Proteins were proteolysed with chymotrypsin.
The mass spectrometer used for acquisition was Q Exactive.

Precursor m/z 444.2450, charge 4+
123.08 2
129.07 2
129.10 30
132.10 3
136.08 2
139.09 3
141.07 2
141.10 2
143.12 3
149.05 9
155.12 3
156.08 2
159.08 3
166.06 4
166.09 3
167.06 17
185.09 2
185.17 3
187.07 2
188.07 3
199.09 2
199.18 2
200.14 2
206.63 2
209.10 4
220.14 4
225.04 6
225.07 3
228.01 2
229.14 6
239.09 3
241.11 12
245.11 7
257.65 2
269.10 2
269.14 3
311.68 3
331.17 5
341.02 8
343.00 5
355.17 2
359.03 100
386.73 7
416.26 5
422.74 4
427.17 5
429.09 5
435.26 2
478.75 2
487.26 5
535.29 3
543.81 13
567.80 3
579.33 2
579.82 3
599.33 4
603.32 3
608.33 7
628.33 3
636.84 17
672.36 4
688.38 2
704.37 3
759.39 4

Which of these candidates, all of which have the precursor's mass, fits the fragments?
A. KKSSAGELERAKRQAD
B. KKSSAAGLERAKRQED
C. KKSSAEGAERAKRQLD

Option A, KKSSAGELERAKRQAD. Matches (b and y ions) = 10 for A, 4 for B and 5 for C.

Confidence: 99%
Fragment annotation: b2^2+ 129.10 | y11^2+ 636.84 | b10^2+ 543.81 | y10^2+ 608.33 | y8^2+ 487.26 | y12^2+ 672.36 | y7^2+ 422.74 | y14^2+ 759.39 | y5-H2O 599.33 | b10-NH3^2+ 535.29 | y11-NH3^2+ 628.33 | b11^2+ isotope 579.82 | y2-H2O 187.07 | y8-NH3^2+ 478.75 | b11^2+ 579.33 | y6 688.38